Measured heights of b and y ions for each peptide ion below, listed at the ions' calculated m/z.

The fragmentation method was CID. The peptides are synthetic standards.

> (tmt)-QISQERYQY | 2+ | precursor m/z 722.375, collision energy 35
```
1134.6105 ... 3 = b7
1086.5215 ... 53 = y8
973.4374 ... 47 = y7
971.5472 ... 5 = b6
886.4053 ... 10 = y6
815.4460 ... 42 = b5
758.3468 ... 6 = y5
686.4034 ... 21 = b4
631.8382 ... 100 = b8^2+
629.3042 ... 35 = y4
567.8089 ... 13 = b7^2+
558.3448 ... 13 = b3
487.2223 ... 11 = y7^2+
486.2772 ... 31 = b6^2+
473.2031 ... 2 = y3
471.3128 ... 29 = b2
443.7063 ... 8 = y6^2+
358.2288 ... 44 = b1
310.1397 ... 2 = y2
```

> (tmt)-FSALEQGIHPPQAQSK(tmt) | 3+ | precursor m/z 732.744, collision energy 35
```
1309.7102 ... 5 = b10
1212.6575 ... 46 = b9
1121.6265 ... 5 = y8
1075.5985 ... 49 = b8
984.5676 ... 100 = y7
962.5145 ... 27 = b7
910.9783 ... 11 = b15^2+
905.4930 ... 8 = b6
887.5148 ... 30 = y6
867.4623 ... 8 = b14^2+
831.4623 ... 3 = y13^2+
803.4330 ... 5 = b13^2+
790.4620 ... 11 = y5
777.4344 ... 22 = b5
774.9202 ... 3 = y12^2+
662.4034 ... 19 = y4
655.3588 ... 8 = b10^2+
648.3918 ... 11 = b4
646.3696 ... 5 = y10^2+
606.8323 ... 41 = b9^2+
591.3663 ... 14 = y3
535.3077 ... 5 = b3
463.3078 ... 16 = y2
444.2610 ... 16 = y6^2+
377.2386 ... 8 = b1
376.2757 ... 11 = y1
```

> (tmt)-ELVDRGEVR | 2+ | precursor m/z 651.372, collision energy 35
```
1127.6259 ... 33 = b8
1028.5574 ... 87 = b7
943.5320 ... 7 = y8
899.5148 ... 7 = b6
842.4933 ... 7 = b5
830.4479 ... 16 = y7
731.3795 ... 3 = y6
686.3922 ... 100 = b4
616.3525 ... 85 = y5
571.3653 ... 11 = b3
564.3165 ... 26 = b8^2+
514.7823 ... 77 = b7^2+
472.2969 ... 25 = b2
460.2514 ... 21 = y4
421.7503 ... 2 = b5^2+
415.7276 ... 5 = y7^2+
359.2128 ... 13 = b1
274.1874 ... 61 = y2
230.6293 ... 11 = y4^2+
```

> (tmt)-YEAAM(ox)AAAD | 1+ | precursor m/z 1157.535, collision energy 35
```
1024.4971 ... 100 = b8
953.4600 ... 96 = b7
882.4229 ... 56 = b6
811.3857 ... 38 = b5
765.3083 ... 2 = y8
664.3503 ... 48 = b4
636.2657 ... 3 = y7
593.3132 ... 28 = b3
565.2286 ... 3 = y6
522.2761 ... 22 = b2
494.1915 ... 5 = y5
393.2336 ... 6 = b1
```

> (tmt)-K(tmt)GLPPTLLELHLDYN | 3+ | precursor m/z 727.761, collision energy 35
```
1424.7421 ... 4 = y12
1407.8976 ... 4 = b9
1129.5887 ... 2 = y9
1025.1111 ... 2 = b14^2+
943.5794 ... 5 = b13^2+
886.0659 ... 2 = b12^2+
829.5239 ... 12 = b11^2+
774.3781 ... 7 = y6
760.9944 ... 63 = b10^2+
757.5336 ... 19 = b3
712.8746 ... 9 = y12^2+
704.4524 ... 100 = b9^2+
661.2940 ... 7 = y5
644.4496 ... 5 = b2
639.9311 ... 16 = b8^2+
583.3891 ... 21 = b7^2+
565.2980 ... 4 = y9^2+
526.8470 ... 7 = b6^2+
524.2351 ... 2 = y4
427.7968 ... 2 = b4^2+
379.2704 ... 21 = b3^2+
322.7284 ... 4 = b2^2+
296.1241 ... 2 = y2
```

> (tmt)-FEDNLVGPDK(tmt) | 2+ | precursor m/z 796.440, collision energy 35
```
1216.6047 ... 66 = b9
1215.6418 ... 9 = y9
1101.5778 ... 2 = b8
1086.5992 ... 13 = y8
1004.5250 ... 21 = b7
971.5723 ... 71 = y7
947.5035 ... 76 = b6
857.5294 ... 9 = y6
848.4351 ... 43 = b5
744.4453 ... 36 = y5
735.3511 ... 18 = b4
645.3769 ... 96 = y4
621.3082 ... 100 = b3
588.3555 ... 24 = y3
506.2812 ... 15 = b2
491.3027 ... 3 = y2
377.2386 ... 20 = b1
376.2757 ... 74 = y1
```

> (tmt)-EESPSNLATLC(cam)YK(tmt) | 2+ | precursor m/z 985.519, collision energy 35
```
1611.8250 ... 20 = y12
1594.7621 ... 23 = b12
1482.7823 ... 43 = y11
1431.6987 ... 15 = b11
1395.7504 ... 100 = y10
1298.6976 ... 12 = y9
1271.6681 ... 23 = b10
1211.6655 ... 17 = y8
1158.5840 ... 33 = b9
1097.6227 ... 33 = y7
1057.5364 ... 57 = b8
986.4992 ... 7 = b7
913.5015 ... 78 = y5
873.4152 ... 65 = b6
812.4538 ... 59 = y4
759.3722 ... 19 = b5
741.8948 ... 3 = y11^2+
699.3697 ... 95 = y3
698.3788 ... 8 = y10^2+
672.3402 ... 2 = b4
649.8524 ... 6 = y9^2+
575.2874 ... 63 = b3
549.3149 ... 2 = y7^2+
539.3391 ... 37 = y2
488.2554 ... 68 = b2
376.2757 ... 44 = y1
359.2128 ... 26 = b1
```

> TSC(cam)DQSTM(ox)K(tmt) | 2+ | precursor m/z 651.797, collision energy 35
```
1114.5070 ... 5 = y7
954.4764 ... 37 = y6
927.3182 ... 20 = b8
839.4494 ... 27 = y5
780.2828 ... 7 = b7
711.3909 ... 100 = y4
679.2352 ... 8 = b6
624.3588 ... 66 = y3
601.2731 ... 12 = y8^2+
592.2031 ... 29 = b5
557.7571 ... 87 = y7^2+
523.3112 ... 63 = y2
477.7418 ... 3 = y6^2+
464.1446 ... 23 = b4
420.2284 ... 3 = y5^2+
376.2757 ... 65 = y1
356.1991 ... 1 = y4^2+
349.1176 ... 2 = b3
189.0870 ... 2 = b2
```

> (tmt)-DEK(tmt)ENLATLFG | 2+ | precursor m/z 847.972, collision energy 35
```
1359.7521 ... 2 = b8
1350.7467 ... 3 = y10
1258.7043 ... 5 = b7
1221.7041 ... 2 = y9
1187.6672 ... 4 = b6
1074.5831 ... 3 = b5
960.5402 ... 3 = b4
810.4559 ... 71 = b10^2+
736.9217 ... 100 = b9^2+
680.3796 ... 91 = b8^2+
629.8558 ... 39 = b7^2+
621.3607 ... 1 = y6
594.3373 ... 26 = b6^2+
537.7952 ... 15 = b5^2+
474.2397 ... 2 = b2
345.1971 ... 5 = b1
```

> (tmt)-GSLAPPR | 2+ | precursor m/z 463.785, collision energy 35
```
752.4504 ... 4 = b6
655.3976 ... 8 = b5
640.3777 ... 7 = y6
558.3448 ... 100 = b4
553.3456 ... 9 = y5
487.3078 ... 28 = b3
440.2616 ... 14 = y4
374.2237 ... 12 = b2
369.2245 ... 14 = y3
287.1917 ... 4 = b1
272.1717 ... 3 = y2
175.1190 ... 13 = y1
```

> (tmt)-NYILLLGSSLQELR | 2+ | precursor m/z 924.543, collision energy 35
```
1673.9675 ... 5 = b13
1560.8834 ... 5 = b12
1504.8734 ... 6 = y13
1431.8409 ... 2 = b11
1341.8101 ... 12 = y12
1303.7823 ... 1 = b10
1228.7260 ... 29 = y11
1190.6982 ... 1 = b9
1115.6418 ... 35 = y10
1103.6663 ... 7 = b8
1016.6342 ... 11 = b7
1002.5579 ... 41 = y9
959.6127 ... 41 = b6
889.4738 ... 100 = y8
846.5287 ... 75 = b5
832.4523 ... 17 = y7
745.4203 ... 9 = y6
733.4446 ... 61 = b4
671.4086 ... 5 = y12^2+
658.3882 ... 8 = y5
620.3605 ... 61 = b3
545.3042 ... 7 = y4
507.2765 ... 55 = b2
417.2456 ... 4 = y3
344.2131 ... 24 = b1
288.2030 ... 10 = y2
```

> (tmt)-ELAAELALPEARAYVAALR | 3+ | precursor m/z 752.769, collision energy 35
```
1329.7638 ... 2 = y12
1266.7142 ... 10 = b10
1216.6797 ... 5 = y11
1041.5935 ... 56 = b18^2+
1040.6189 ... 38 = b8
990.5844 ... 3 = y9
985.0515 ... 79 = b17^2+
949.5466 ... 100 = y18^2+
927.5349 ... 53 = b7
919.5472 ... 3 = y8
914.0143 ... 22 = b15^2+
893.0045 ... 47 = y17^2+
864.4801 ... 15 = b14^2+
857.4860 ... 31 = y16^2+
856.4977 ... 24 = b6
821.9674 ... 14 = y15^2+
782.9484 ... 4 = b13^2+
763.4461 ... 16 = y7
757.4461 ... 19 = y14^2+
743.4137 ... 78 = b5
700.9041 ... 15 = y13^2+
692.4090 ... 9 = y6
665.3855 ... 13 = y12^2+
614.3711 ... 18 = b4
608.8435 ... 16 = y11^2+
560.3171 ... 3 = y10^2+
543.3340 ... 18 = b3
529.3456 ... 7 = y5
495.7958 ... 97 = y9^2+
472.2969 ... 16 = b2
460.2773 ... 2 = y8^2+
430.2773 ... 3 = y4
359.2128 ... 18 = b1
346.7081 ... 1 = y6^2+
288.2030 ... 2 = y2
```